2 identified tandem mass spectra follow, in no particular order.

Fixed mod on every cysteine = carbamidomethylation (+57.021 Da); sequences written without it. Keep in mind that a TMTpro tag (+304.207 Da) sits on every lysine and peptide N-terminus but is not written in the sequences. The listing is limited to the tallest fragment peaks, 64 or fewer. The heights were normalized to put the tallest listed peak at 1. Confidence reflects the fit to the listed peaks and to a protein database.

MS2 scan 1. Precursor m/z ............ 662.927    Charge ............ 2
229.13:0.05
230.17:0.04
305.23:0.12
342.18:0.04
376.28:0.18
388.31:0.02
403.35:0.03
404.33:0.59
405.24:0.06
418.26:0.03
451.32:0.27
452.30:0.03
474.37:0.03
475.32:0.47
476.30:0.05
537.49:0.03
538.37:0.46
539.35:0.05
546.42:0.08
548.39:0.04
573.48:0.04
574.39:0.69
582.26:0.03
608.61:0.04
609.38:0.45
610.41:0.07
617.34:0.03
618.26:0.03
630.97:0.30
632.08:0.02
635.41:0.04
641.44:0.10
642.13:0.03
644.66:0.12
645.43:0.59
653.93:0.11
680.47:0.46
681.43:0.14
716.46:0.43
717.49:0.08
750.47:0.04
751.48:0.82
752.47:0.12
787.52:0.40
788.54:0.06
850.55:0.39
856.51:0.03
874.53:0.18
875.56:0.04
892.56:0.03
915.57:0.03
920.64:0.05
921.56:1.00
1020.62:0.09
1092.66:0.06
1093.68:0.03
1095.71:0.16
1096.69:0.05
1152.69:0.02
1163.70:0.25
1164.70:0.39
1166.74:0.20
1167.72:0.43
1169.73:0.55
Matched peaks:
451.32 y1
538.37 y2
609.38 y3
751.48 y5
850.55 y6
921.56 y7
475.32 b2
574.39 b3
645.43 b4
716.46 b5
787.52 b6
874.53 b7
856.51 b7-H2O
376.28 a1
653.93 prec-H2O^2
752.47 y5+i
What it could be:
1. VAVAAASK, very high, 99%
Molecular formula: C47[13C]14H107N11[15N]4O16 | Calculated monoisotopic mass: 1323.8371 Da | Intensity explained: 55% | Bond coverage: 7 of 7 | Organism: Homo sapiens | Precursor neutral mass: 1323.839 Da

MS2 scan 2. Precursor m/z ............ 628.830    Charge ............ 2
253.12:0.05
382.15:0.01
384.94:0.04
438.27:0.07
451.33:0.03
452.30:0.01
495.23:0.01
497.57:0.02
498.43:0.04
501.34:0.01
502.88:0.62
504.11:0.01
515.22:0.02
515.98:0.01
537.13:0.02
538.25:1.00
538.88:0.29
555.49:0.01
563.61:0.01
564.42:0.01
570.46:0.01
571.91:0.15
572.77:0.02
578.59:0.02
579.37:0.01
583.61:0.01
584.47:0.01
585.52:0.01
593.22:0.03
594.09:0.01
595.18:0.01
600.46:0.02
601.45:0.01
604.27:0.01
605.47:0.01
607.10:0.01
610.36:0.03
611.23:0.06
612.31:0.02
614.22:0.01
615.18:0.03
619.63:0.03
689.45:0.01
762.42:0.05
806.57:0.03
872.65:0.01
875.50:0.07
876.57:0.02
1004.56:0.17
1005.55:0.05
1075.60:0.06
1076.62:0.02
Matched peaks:
253.12 y2
382.15 y3
495.23 y4
452.30 b1
762.42 b3
875.50 b4
1004.56 b5
1075.60 b6
1005.55 b5+i
What it could be:
1. FYFLEAY, high, 85%
Molecular formula: C58[13C]7H86N8[15N]2O15 | Calculated monoisotopic mass: 1255.6450 Da | Intensity explained: 15% | Bond coverage: 5 of 6 | Organism: Homo sapiens | Precursor neutral mass: 1255.645 Da

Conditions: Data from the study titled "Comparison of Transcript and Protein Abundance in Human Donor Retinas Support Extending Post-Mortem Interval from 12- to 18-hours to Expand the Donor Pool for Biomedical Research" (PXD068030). The sample comes from Homo sapiens. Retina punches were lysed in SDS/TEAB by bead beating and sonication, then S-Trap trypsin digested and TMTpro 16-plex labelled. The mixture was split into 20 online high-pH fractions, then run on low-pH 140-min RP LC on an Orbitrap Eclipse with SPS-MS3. Conditions of this sample: material: retina (macular punch inferior to fovea); mixed in multiplex: post-mortem interval 12 h and 18 h, 7 donors; fraction: high pH fraction 30% acetonitrile. The peptides come from proteins digested with trypsin. Measured on Orbitrap Eclipse (CID).